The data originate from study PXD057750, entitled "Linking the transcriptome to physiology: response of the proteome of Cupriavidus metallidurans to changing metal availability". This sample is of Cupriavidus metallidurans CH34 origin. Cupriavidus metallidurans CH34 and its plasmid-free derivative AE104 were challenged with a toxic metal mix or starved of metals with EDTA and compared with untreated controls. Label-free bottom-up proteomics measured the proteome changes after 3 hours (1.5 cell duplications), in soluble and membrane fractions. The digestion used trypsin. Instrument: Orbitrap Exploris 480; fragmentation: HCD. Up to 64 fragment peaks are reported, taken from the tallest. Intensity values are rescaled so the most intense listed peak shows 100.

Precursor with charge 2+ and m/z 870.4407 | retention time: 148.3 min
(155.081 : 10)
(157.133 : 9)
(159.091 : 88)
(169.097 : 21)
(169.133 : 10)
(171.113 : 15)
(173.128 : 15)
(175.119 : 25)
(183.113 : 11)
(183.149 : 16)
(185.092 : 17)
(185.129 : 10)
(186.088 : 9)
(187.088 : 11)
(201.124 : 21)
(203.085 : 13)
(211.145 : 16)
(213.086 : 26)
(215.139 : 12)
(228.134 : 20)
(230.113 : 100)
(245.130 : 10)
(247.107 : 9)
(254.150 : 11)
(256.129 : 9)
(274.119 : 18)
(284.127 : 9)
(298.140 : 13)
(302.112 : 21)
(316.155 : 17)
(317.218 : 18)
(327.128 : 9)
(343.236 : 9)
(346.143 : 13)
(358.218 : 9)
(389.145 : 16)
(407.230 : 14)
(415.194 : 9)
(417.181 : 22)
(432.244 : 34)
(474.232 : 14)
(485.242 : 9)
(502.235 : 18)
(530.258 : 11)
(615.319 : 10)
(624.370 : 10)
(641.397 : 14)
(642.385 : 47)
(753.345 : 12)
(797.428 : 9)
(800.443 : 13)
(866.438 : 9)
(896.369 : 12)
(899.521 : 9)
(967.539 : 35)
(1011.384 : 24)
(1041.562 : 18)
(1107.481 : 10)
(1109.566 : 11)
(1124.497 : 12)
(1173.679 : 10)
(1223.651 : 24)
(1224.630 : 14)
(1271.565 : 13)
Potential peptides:
1) (pyro)-QYSNPSIGLFGYLAAR (0.60)
Measured neutral mass: 1738.867 Da
Annotation:
(155.081 : 10) "unassigned"
(157.133 : 9) "unassigned"
(159.091 : 88) "unassigned"
(169.097 : 21) "unassigned"
(169.133 : 10) "unassigned"
(171.113 : 15) "unassigned"
(173.128 : 15) "unassigned"
(175.119 : 25) "y1"
(183.113 : 11) "unassigned"
(183.149 : 16) "unassigned"
(185.092 : 17) "unassigned"
(185.129 : 10) "unassigned"
(186.088 : 9) "unassigned"
(187.088 : 11) "unassigned"
(201.124 : 21) "unassigned"
(203.085 : 13) "unassigned"
(211.145 : 16) "unassigned"
(213.086 : 26) "unassigned"
(215.139 : 12) "unassigned"
(228.134 : 20) "unassigned"
(230.113 : 100) "unassigned"
(245.130 : 10) "unassigned"
(247.107 : 9) "a2"
(254.150 : 11) "unassigned"
(256.129 : 9) "unassigned"
(274.119 : 18) "unassigned"
(284.127 : 9) "unassigned"
(298.140 : 13) "unassigned"
(302.112 : 21) "unassigned"
(316.155 : 17) "unassigned"
(317.218 : 18) "unassigned"
(327.128 : 9) "unassigned"
(343.236 : 9) "unassigned"
(346.143 : 13) "unassigned"
(358.218 : 9) "unassigned"
(389.145 : 16) "unassigned"
(407.230 : 14) "unassigned"
(415.194 : 9) "unassigned"
(417.181 : 22) "unassigned"
(432.244 : 34) "unassigned"
(474.232 : 14) "unassigned"
(485.242 : 9) "unassigned"
(502.235 : 18) "unassigned"
(530.258 : 11) "unassigned"
(615.319 : 10) "unassigned"
(624.370 : 10) "unassigned"
(641.397 : 14) "unassigned"
(642.385 : 47) "unassigned"
(753.345 : 12) "unassigned"
(797.428 : 9) "y7"
(800.443 : 13) "unassigned"
(866.438 : 9) "unassigned"
(896.369 : 12) "unassigned"
(899.521 : 9) "unassigned"
(967.539 : 35) "y9"
(1011.384 : 24) "unassigned"
(1041.562 : 18) "unassigned"
(1107.481 : 10) "unassigned"
(1109.566 : 11) "unassigned"
(1124.497 : 12) "unassigned"
(1173.679 : 10) "unassigned"
(1223.651 : 24) "unassigned"
(1224.630 : 14) "unassigned"
(1271.565 : 13) "unassigned"